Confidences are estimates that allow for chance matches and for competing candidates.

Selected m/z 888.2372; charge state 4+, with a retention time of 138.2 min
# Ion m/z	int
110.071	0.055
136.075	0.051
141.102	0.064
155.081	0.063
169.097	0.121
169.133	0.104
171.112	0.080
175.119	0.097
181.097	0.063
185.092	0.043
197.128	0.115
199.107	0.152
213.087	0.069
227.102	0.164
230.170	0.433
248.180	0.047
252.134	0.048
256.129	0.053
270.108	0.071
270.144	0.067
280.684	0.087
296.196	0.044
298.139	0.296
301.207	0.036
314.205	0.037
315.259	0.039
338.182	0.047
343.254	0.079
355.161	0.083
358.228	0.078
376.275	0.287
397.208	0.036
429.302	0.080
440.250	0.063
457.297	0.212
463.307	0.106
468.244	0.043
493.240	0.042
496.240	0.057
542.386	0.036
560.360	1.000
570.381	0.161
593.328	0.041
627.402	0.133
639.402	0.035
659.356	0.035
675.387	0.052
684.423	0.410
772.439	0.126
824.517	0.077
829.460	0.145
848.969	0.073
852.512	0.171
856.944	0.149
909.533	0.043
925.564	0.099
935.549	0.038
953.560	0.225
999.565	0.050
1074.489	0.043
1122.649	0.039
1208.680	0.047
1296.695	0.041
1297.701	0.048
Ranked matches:
* [+229.1629]-AGVLGGPATPASGPTPTPAEPVVPEAGLGPDPSK[+229.1629], confident, 99%
PTMs: a TMT 6/10/11-plex tag on the N-terminus and a TMT 6/10/11-plex tag on K34 | Formula: C153[13C]8H259N37[15N]2O50 | Monoisotopic mass: 3548.9132 Da | Precursor mass error: +1.8 ppm | Precursor neutral mass: 3548.920 Da | Stretches of unproven order: P7-A8, P10-S12, G13-V23, P24-A26, G27-L28
Assigned peaks: 141.102: internal PA-CO, 155.081: internal GP, 169.097: internal PA, 169.133: internal PV-CO, 171.112: internal LG, 181.097: internal TP-H2O, 185.092: internal PS, 197.128: internal PV, 199.107: internal TP, 213.087: internal PD, 227.102: internal EP, 230.170: tag ion, 252.134: internal PAT-H2O, 256.129: internal PAS, 270.108: internal GPD, 270.144: internal PAT, 280.684: y3++, 296.196: internal PVV, 298.139: internal PAE, 301.207: b1+, 355.161: internal PEAG, 358.228: b2+, 376.275: y1+, 397.208: internal PTPT, 429.302: a3+, 457.297: b3+, 463.307: y2+, 468.244: internal PEAGL, 496.240: internal PTPAE, 542.386: a4+, 560.360: y3+, 570.381: b4+, 593.328: internal PAEPVV, 627.402: b5+, 675.387: y4+, 684.423: b6+, 772.439: y5+, 824.517: a8+, 829.460: y6+, 852.512: b8+, 925.564: a9+, 935.549: b9-H2O+, 953.560: b9+, 999.565: y8+, 1208.680: b12+, 1296.695: y11+, 1297.701: y11+ isotope

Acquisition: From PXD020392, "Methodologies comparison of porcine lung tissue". Species sampled: Sus scrofa domesticus. The sample was digested using trypsin. Spectra were recorded on Orbitrap Fusion Lumos using HCD fragmentation.